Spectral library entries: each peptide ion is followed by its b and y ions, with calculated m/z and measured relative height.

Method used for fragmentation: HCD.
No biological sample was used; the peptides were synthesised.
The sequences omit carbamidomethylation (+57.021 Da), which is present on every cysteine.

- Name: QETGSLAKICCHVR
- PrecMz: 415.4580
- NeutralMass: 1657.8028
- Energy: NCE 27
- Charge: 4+
Mass Relative label
175.119 1720 y1
274.187 1312 y2
348.513 632 y8+++
366.157 695 y5++
386.207 1249 y9+++
415.218 9844 y10+++
422.699 2930 y6++
434.225 5791 y11+++
467.908 2744 y12+++
486.747 5059 y7++
522.266 10000 y8++
571.277 659 y4
578.808 4133 y9++
622.324 3801 y10++
650.834 3962 y11++
731.308 2798 y5
844.392 2686 y6

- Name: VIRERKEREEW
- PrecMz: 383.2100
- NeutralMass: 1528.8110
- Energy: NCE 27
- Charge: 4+
Mass Relative label
205.097 607 y1
213.160 47 b2
327.706 206 b5++
344.846 71 y7+++
356.553 339 b8+++
369.261 54 b3
391.753 165 b6++
399.567 1293 b9+++
439.893 468 y9+++
442.581 10000 b10+++
477.588 3767 y10+++
498.303 169 b4
516.765 73 y7++
619.283 54 y4

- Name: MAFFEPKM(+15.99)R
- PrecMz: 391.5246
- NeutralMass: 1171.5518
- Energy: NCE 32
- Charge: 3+
Mass Relative label
175.119 1422 y1
203.085 1482 b2
225.628 87 y3++
274.155 4641 y4++
322.154 853 y2
338.676 125 y5++
350.153 379 b3
412.210 2056 y6++
450.249 986 y3
485.744 1704 y7++
521.263 978 y8++
547.302 10000 y4
676.345 2666 y5
823.413 2639 y6
970.482 92 y7

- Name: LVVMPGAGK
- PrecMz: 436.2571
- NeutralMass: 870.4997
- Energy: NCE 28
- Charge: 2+
Mass Relative label
147.113 224 y1
204.134 252 y2
213.160 3674 b2
215.126 160 y5++
275.171 250 y3
280.647 55 y6++
312.228 775 b3
330.181 69 y7++
332.193 306 y4
379.715 61 y8++
429.246 10000 y5
443.269 23 b4
560.286 2644 y6
659.354 7549 y7
758.423 993 y8

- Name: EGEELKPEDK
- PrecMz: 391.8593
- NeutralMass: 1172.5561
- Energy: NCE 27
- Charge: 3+
Mass Relative label
147.113 2510 y1
187.071 936 b2
244.621 3435 y4++
262.140 2496 y2
308.669 3660 y5++
316.114 437 b3
365.211 1853 y6++
429.732 1482 y7++
456.719 134 b8++
488.235 10000 y4
494.253 670 y8++
522.764 2644 y9++
616.330 898 y5
729.414 153 y6
858.457 151 y7